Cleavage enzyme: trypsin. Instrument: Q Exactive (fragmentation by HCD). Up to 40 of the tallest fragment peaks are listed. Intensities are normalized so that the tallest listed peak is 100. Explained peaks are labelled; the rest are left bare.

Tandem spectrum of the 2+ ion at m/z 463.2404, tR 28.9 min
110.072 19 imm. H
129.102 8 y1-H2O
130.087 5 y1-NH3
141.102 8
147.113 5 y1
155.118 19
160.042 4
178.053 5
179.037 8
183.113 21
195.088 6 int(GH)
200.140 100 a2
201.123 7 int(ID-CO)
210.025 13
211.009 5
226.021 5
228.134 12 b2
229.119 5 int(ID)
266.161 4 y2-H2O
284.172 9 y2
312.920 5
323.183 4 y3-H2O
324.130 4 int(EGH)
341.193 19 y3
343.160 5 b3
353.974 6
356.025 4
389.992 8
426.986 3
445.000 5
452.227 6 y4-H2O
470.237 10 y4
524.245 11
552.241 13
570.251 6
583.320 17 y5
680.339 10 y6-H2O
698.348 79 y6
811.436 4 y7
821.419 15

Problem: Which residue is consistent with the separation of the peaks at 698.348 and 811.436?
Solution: The observed gap, 113.088, agrees with the residue mass of leucine or isoleucine (L/I), 113.084.

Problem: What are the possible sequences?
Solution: NIDLEGHK
Est. probability: 0.99

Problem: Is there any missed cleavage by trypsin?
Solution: None present.